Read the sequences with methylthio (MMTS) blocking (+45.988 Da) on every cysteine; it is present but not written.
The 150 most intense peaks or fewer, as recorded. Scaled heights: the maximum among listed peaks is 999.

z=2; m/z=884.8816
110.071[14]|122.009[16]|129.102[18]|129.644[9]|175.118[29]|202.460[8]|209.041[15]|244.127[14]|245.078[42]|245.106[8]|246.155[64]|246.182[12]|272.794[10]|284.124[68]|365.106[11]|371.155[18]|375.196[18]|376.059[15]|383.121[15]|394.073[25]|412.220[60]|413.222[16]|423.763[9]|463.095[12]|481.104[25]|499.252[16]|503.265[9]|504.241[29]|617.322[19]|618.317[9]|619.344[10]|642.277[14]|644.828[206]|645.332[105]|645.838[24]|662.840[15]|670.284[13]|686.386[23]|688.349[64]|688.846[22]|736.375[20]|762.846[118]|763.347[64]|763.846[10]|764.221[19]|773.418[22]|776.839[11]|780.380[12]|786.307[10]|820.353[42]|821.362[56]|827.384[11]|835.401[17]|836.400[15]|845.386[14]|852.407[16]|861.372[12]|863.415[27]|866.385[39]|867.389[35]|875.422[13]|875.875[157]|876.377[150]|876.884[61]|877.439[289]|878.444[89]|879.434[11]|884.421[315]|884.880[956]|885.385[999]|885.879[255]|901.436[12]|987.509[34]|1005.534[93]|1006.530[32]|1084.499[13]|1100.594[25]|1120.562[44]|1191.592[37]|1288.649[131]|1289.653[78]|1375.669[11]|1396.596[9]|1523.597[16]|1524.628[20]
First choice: EDCSPADKPYIEEAR
Probability correct: 0.99
PTMs: only the fixed ones; Theoretical neutral mass: 1767.7444 Da; Explained intensity: 83%; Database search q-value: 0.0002; Protein match: Carboxymethylenebutenolidase homolog (Cmbl, Q7TP52); Taxon: Rattus norvegicus; Observed mass: 1767.749 Da; Residues whose order the peaks leave open: none
Interpreted peaks: y1 175.118; y2 246.155; y3 375.196; y4 504.241; y5 617.322; y6 780.380; y7 877.439; y8 1005.534; y8²⁺ 503.265; y9 1120.562; y10 1191.592; y11 1288.649; y11²⁺ 644.828; y12 1375.669; y12²⁺ 688.349; y13²⁺ 762.846; y14²⁺ 820.353; b2 245.078; b3 394.073; b4 481.104; b7 764.221; b13 1523.597; y8-H2O 987.509; b3-H2O 376.059; b4-H2O 463.095; precursor-H2O²⁺ 875.875; precursor²⁺ 884.880; DK internal 244.127; PAD internal 284.124; SPAD internal 371.155; PADK internal 412.220; PADK internal M+1 413.222; y11²⁺ M+1 645.332; y11²⁺ M+2 645.838; y12²⁺ M+1 688.846; y13²⁺ M+1 763.347; y13²⁺ M+2 763.846; precursor-H2O²⁺ M+1 876.377; precursor-H2O²⁺ M+2 876.884; y7 M+1 878.444; precursor²⁺ M+1 885.385; precursor²⁺ M+2 885.879; y8 M+1 1006.530; y11 M+1 1289.653

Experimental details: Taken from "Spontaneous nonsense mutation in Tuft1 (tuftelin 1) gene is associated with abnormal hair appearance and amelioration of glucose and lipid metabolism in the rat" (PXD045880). organism=Rattus norvegicus. Recorded for this sample: strain: BXH6 recombinant inbred; material: liver; genotype: wild type. Protein cleavage by trypsin. Spectra from Orbitrap Exploris 480, fragmentation method HCD.